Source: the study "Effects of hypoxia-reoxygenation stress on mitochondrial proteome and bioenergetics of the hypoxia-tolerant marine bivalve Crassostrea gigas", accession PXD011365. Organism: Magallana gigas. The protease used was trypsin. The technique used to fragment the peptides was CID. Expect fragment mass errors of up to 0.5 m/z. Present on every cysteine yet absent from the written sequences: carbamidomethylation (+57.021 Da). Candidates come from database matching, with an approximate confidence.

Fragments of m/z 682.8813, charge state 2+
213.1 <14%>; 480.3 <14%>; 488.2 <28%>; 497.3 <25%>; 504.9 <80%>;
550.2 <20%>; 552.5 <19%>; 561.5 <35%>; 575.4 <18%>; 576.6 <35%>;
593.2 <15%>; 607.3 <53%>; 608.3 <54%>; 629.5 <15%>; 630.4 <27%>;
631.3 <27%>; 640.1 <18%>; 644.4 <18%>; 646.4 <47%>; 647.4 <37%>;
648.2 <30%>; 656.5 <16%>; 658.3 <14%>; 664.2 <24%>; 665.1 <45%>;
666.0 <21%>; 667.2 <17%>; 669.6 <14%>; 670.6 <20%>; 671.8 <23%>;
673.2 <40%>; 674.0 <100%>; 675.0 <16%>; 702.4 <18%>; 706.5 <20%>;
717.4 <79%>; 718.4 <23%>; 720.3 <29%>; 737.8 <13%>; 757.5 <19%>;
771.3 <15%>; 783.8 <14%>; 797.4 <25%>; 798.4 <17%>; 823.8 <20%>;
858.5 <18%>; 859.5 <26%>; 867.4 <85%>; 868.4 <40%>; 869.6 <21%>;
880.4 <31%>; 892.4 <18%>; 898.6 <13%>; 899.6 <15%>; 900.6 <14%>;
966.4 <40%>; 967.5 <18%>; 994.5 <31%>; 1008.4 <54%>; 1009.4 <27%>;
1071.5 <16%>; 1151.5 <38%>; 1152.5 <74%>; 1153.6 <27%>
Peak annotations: 646.4 [y6]; 717.4 [y7]; 880.4 [y8]; 994.5 [y9]; 1152.5 [y11]; 213.1 [b2]; 1071.5 [b11]; 630.4 [b6-H2O]; 631.3 [b6-NH3]; 702.4 [b7-NH3]; 674.0 [parent-H2O++]; 718.4 [y7 isotope]; 1153.6 [y11 isotope]
Ranking:
- LVSANYAPVGVFK [0.99]
Bond coverage: 6 of 12